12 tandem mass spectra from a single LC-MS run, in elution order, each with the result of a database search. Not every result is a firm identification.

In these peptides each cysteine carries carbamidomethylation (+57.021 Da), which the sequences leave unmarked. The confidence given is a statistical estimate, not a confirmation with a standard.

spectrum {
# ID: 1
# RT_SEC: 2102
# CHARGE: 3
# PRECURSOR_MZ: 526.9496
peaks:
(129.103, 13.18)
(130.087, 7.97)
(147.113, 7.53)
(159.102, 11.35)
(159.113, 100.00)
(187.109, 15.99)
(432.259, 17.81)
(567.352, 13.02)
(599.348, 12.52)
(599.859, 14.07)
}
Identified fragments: 159.11 y3++, 187.11 internal-VS, 129.10 y1-H2O, 130.09 y1-NH3, 147.11 y1
Putative IDs: {"KQNGGVSSARNYGLK": "60%"}

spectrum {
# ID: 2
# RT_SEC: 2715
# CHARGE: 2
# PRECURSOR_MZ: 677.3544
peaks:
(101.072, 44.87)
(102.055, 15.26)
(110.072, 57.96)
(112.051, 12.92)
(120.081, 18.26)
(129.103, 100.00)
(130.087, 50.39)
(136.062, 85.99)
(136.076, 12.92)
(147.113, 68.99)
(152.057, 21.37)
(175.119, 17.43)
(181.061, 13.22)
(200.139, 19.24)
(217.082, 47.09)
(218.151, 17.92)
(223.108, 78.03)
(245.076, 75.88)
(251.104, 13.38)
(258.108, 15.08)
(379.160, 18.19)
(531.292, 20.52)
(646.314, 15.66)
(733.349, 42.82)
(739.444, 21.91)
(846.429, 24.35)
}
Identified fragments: 129.10 y1-H2O, 245.08 b2, 147.11 y1, 110.07 Imm-H, 130.09 y1-NH3, 217.08 a2, 101.07 Imm-Q, 739.44 y7, 200.14 y2-H2O, 218.15 y2, 102.06 Imm-E
Putative IDs: {"DELEQHLGTIAK": "80%"}

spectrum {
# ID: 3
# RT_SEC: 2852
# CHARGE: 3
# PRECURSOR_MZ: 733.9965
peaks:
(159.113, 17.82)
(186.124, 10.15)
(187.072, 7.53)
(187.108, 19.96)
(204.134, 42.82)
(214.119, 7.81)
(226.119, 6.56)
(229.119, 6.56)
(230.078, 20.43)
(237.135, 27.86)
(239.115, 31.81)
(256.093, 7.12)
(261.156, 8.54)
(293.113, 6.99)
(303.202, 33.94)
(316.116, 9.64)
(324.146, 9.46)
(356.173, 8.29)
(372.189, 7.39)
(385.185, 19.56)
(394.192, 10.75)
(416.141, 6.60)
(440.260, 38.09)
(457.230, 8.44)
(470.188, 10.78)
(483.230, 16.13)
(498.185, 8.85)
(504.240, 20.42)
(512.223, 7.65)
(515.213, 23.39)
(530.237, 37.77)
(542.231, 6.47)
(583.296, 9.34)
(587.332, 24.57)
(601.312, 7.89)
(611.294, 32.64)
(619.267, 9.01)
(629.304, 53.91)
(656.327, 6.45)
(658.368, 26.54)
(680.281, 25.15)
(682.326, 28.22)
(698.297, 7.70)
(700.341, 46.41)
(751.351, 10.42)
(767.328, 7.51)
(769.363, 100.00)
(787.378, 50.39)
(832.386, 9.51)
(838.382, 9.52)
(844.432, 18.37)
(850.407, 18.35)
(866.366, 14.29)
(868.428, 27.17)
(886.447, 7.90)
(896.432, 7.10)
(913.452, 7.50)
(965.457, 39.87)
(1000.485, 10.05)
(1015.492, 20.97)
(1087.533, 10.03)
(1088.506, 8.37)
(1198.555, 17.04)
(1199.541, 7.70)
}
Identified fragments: 769.36 b8-H2O, 629.30 b6, 787.38 b8, 700.34 b7, 204.13 y2, 440.26 y4, 530.24 b5, 303.20 y3, 611.29 b6-H2O, 239.12 b2, 682.33 b7-H2O, 237.14 internal-HV, 868.43 b9-H2O, 658.37 y6, 587.33 y5, 1015.49 b10, 187.11 y2-NH3, 385.19 b8-H2O++, 844.43 y8, 394.19 b8++, 186.12 y2-H2O, 1000.49 y10-H3PO4, 457.23 y9-H3PO4++, 356.17 internal-AFH, 886.45 b9, 601.31 a6, 698.30 y13-H2O++, 512.22 b5-H2O, 187.07 internal-GE, 913.45 y9-H3PO4, 229.12 internal-VE
Putative IDs: {"HTFSGVASVESSS[+79.9663]GEAFHVGK": "90%"}
Modifications: phosphorylation on S13
Bonds covered: 13 of 20
Taxon: Bos taurus

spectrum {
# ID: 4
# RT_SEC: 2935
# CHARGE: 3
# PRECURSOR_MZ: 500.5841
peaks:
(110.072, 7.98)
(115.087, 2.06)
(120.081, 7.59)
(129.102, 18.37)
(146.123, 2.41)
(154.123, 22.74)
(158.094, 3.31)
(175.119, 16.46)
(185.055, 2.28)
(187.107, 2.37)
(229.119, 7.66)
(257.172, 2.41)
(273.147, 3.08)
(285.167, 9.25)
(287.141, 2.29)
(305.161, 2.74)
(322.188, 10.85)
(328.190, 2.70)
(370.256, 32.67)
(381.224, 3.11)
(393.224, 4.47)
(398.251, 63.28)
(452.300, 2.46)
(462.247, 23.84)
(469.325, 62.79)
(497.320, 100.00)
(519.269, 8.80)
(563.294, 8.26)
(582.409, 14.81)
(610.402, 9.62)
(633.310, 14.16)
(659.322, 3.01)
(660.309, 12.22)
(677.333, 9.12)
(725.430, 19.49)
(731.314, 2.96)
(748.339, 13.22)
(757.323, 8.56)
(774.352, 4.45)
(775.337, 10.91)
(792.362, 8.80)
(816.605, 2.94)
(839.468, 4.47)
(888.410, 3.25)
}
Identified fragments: 497.32 b5, 398.25 b4, 469.33 a5, 370.26 a4, 462.25 y4-H3PO4, 725.43 b7, 175.12 y1, 582.41 a6, 322.19 y2, 610.40 b6, 285.17 b3, 677.33 y6-H3PO4, 792.36 y7-H3PO4, 563.29 y5-H3PO4, 229.12 internal-ID, 120.08 Imm-F, 839.47 b8, 393.22 y3, 158.09 y1-NH3, 381.22 b4-NH3, 305.16 y2-NH3, 257.17 a3
Putative IDs: {"RGAIVIDNTS[+79.9663]AFR": "95%", "RGAIVIDNT[+79.9663]SAFR": "5%"}
Too few site-determining ions to place the modification firmly.
Modifications: phosphorylation on S10
Bonds covered: 9 of 12
Taxon: Bacillus subtilis

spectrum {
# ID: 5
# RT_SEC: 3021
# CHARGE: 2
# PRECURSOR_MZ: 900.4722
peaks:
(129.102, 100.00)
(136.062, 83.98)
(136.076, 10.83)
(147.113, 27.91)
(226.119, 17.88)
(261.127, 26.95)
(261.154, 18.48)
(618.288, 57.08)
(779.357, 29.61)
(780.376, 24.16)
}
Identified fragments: 129.10 y1-H2O, 147.11 y1, 780.38 y6, 136.08 Imm-Y
Putative IDs: {"KGYALRMTVDELFEK": "60%"}

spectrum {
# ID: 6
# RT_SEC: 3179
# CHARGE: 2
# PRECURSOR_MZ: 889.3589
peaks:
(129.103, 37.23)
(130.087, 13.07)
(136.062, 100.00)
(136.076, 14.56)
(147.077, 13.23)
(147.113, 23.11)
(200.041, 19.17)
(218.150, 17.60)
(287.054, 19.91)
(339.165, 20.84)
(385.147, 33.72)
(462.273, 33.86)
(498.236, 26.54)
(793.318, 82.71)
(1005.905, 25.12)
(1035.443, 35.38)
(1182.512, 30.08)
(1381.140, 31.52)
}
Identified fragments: 793.32 y6, 129.10 y1-H2O, 1035.44 y8, 385.15 b4-H3PO4, 1182.51 y9, 498.24 b5-H3PO4, 147.11 y1, 130.09 y1-NH3
Putative IDs: {"S[+79.9663]NSNLFEINCNEEK": "45%", "SNS[+79.9663]NLFEINCNEEK": "45%"}
Too few site-determining ions to place the modification firmly.
Taxon: Bacillus subtilis

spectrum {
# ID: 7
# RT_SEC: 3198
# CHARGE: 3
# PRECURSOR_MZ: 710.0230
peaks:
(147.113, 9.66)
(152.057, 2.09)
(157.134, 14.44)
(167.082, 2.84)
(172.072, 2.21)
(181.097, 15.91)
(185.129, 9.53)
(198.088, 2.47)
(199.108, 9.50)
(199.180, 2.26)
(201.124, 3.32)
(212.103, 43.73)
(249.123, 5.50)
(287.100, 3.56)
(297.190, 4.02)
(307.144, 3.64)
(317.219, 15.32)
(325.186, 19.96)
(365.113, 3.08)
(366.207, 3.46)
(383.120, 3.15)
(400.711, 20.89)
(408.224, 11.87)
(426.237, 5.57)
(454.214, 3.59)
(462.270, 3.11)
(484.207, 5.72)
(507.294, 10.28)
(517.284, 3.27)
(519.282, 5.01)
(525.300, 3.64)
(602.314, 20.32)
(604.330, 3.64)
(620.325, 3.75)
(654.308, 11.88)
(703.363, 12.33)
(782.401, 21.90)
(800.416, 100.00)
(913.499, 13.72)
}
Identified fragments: none
Putative IDs: unknown

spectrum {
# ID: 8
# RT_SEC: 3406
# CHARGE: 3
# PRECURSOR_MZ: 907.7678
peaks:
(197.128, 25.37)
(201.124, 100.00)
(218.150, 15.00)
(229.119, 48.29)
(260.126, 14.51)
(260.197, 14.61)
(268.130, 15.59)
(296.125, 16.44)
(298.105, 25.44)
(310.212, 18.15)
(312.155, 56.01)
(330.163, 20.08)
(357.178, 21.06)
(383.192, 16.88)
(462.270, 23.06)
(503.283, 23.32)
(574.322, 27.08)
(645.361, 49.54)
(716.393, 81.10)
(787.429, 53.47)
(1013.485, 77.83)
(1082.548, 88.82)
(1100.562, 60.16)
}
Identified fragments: 201.12 a2, 1082.55 y11-H2O, 716.39 y7, 1100.56 y11, 312.16 b3-H2O, 787.43 y8, 645.36 y6, 229.12 b2, 574.32 y5, 197.13 internal-PV, 503.28 y4, 357.18 internal-NEI, 330.16 b3, 310.21 internal-PVL, 383.19 b4-H2O, 260.20 y2, 260.13 internal-TSA
Putative IDs: {"DITAS[+79.9663]PVLSETAPTSAPSEAAAANEIK": "25%", "DITASPVLSETAPTS[+79.9663]APSEAAAANEIK": "20%", "DITASPVLS[+79.9663]ETAPTSAPSEAAAANEIK": "15%", "DITASPVLSET[+79.9663]APTSAPSEAAAANEIK": "15%"}
Too few site-determining ions to place the modification firmly.

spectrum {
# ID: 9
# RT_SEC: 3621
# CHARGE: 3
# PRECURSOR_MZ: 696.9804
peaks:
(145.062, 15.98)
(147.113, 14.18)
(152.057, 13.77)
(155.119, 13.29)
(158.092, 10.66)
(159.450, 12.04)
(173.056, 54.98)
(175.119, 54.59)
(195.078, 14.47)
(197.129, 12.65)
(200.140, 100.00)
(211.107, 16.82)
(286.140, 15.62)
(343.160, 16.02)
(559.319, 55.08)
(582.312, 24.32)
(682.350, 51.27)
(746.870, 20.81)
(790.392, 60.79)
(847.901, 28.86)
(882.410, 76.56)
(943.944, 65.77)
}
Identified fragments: 200.14 a2, 882.41 y16-H3PO4++, 790.39 y14++, 559.32 y5, 175.12 y1, 682.35 y12++, 847.90 y15++, 582.31 y10++, 746.87 y13++, 211.11 b2-NH3, 158.09 y1-NH3
Putative IDs: {"NIS[+79.9663]DSEAEVSRFDEAIAR": "90%"}
Modifications: phosphorylation on S3
Bonds covered: 7 of 17
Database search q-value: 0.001
Taxon: Bacillus subtilis

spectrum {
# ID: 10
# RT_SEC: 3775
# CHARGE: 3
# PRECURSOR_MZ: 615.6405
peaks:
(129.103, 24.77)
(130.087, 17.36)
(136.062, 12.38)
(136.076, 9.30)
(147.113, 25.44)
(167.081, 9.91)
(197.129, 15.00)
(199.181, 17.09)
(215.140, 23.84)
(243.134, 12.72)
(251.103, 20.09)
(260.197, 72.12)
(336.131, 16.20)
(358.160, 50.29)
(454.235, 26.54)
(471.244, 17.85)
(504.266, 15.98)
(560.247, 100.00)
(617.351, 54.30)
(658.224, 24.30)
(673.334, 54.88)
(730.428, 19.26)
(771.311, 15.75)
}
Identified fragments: 260.20 y2, 617.35 y5, 358.16 internal-IED, 147.11 y1, 129.10 y1-H2O, 658.22 b5-H2O, 215.14 a2, 730.43 y6, 471.24 internal-LIED, 130.09 y1-NH3, 504.27 y4, 771.31 b6-H2O, 243.13 b2
Putative IDs: {"EIS[+79.9663]EHIPSAALIEDIK": "80%", "EISEHIPS[+79.9663]AALIEDIK": "10%"}
Too few site-determining ions to place the modification firmly.
Taxon: Bacillus subtilis

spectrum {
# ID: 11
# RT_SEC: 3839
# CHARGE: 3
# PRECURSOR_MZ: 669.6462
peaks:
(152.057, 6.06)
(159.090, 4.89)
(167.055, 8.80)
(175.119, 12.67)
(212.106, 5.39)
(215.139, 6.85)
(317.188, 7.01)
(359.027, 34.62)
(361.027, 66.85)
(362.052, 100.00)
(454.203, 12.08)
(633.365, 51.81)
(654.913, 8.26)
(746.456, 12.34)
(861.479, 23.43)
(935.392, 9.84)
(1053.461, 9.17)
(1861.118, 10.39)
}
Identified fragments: 633.37 y5, 861.48 y7, 175.12 y1, 746.46 y6, 454.20 b4, 935.39 b9-H3PO4, 317.19 y5++
Putative IDs: {"HTSQPADDT[+79.9663]LDIPTFLR": "85%"}
Modifications: phosphorylation on T9
Bonds covered: 5 of 16
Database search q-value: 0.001
Taxon: Bacillus subtilis

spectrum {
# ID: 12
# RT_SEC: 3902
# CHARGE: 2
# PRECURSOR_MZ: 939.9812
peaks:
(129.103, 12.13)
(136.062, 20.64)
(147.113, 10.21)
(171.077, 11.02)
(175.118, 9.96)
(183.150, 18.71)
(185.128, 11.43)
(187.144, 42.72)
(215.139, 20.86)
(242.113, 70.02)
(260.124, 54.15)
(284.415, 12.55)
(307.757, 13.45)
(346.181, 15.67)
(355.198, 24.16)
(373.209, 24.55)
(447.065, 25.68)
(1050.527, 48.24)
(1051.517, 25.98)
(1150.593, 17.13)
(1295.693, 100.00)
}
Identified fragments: none
Putative IDs: no peptide assigned

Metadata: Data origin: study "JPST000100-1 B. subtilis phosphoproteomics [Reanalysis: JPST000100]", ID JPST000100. The sample originates from Bacillus subtilis. Conditions of this sample: extract: phosphopeptide enrichment. The proteins underwent trypsin digestion. Instrument: TripleTOF 5600.